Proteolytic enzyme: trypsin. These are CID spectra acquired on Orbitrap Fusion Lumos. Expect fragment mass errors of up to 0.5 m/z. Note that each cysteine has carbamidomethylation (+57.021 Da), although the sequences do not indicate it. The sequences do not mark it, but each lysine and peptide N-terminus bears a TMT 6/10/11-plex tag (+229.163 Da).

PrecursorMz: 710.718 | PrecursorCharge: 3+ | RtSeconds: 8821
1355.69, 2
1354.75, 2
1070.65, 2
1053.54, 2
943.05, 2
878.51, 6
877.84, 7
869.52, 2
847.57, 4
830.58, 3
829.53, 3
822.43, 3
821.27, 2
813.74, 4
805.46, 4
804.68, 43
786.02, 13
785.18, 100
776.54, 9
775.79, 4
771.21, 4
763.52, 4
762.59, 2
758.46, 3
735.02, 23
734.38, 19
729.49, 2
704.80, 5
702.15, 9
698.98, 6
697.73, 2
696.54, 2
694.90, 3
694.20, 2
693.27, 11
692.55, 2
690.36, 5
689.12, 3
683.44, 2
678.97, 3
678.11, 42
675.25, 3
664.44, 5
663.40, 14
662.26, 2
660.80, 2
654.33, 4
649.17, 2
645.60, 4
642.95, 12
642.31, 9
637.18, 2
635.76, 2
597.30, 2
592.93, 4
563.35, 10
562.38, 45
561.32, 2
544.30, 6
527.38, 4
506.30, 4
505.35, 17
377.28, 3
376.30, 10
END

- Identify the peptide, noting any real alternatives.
  1. FMYGPLDMVALTGEK: 99%

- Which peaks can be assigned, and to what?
  785.18 → b12++
562.38 → y3+
804.68 → b13-H2O++
678.11 → b10++
734.38 → b11++
505.35 → y2+
663.40 → y4+
693.27 → y11-H2O++ or y11-NH3++
563.35 → y3+ M+1
376.30 → y1+
702.15 → y11++
642.31 → b9++
776.54 → y5+
544.30 → y3-H2O+
664.44 → y4+ M+1
592.93 → b8++
506.30 → y2+ M+1
527.38 → b7++
847.57 → y6+
829.53 → y6-H2O+
758.46 → y5-H2O+
377.28 → b1+
1053.54 → b7+
1354.75 → b10+

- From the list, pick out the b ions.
  b1, b7, b8, b9, b10, b11 and b12.

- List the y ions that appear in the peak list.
  y1, y2, y3, y4, y5, y6 and y11.